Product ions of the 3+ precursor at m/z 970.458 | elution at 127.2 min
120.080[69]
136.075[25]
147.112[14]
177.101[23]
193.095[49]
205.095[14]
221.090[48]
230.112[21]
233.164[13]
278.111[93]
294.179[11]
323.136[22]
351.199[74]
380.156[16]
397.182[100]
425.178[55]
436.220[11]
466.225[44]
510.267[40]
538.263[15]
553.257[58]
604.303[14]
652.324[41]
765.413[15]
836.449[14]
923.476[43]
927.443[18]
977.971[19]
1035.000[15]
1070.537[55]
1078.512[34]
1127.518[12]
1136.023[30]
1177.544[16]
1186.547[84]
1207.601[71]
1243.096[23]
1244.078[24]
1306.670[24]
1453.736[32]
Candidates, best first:
1. GYGFITDSNTGEDVFVHFSAIVSN[Deamidated]GFK: 99%
PTMs: deamidation on N24
Calculated mass: 2908.3556 Da
Cleavages seen: 22 of 26
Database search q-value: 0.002
Source protein: Cold-shock protein (GXM18_06045, A0ABX6J4Q4)
Location: 14-40
Protein's organism: Blautia producta
Order not fixed by the main ion series: G1-Y2, G11-V14
Explained peaks: 120.080: imm. F | 136.075: imm. Y | 147.112: y1 | 177.101: internal GF-CO | 193.095: a2 | 205.095: internal GF | 221.090: b2 | 278.111: b3 | 294.179: y2 | 351.199: y3 | 397.182: a4 | 425.178: b4 | 466.225: y4 | 510.267: a5 | 538.263: b5 | 553.257: y5 | 604.303: y11++ | 652.324: y6 | 765.413: y7 | 836.449: y8 | 923.476: y9 | 927.443: y17++ | 977.971: y18++ | 1035.000: y19++ | 1070.537: y10 | 1078.512: y20++ | 1127.518: y21-NH3++ | 1136.023: y21++ | 1177.544: y22-H2O++ | 1186.547: y22++ | 1207.601: y11 | 1243.096: y23++ | 1306.670: y12 | 1453.736: y13

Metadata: This one is from Blautia producta ATCC 27340 = DSM 2950. Recorded for this sample: strain: DSM 2950; genome: CP039126; material: cells; time: exponential phase; medium: YCFA; extract: low-molecular-weight fraction, basic depletion (ACN/TEAB). Peptides were produced with trypsin as the protease. Fragmentation by HCD.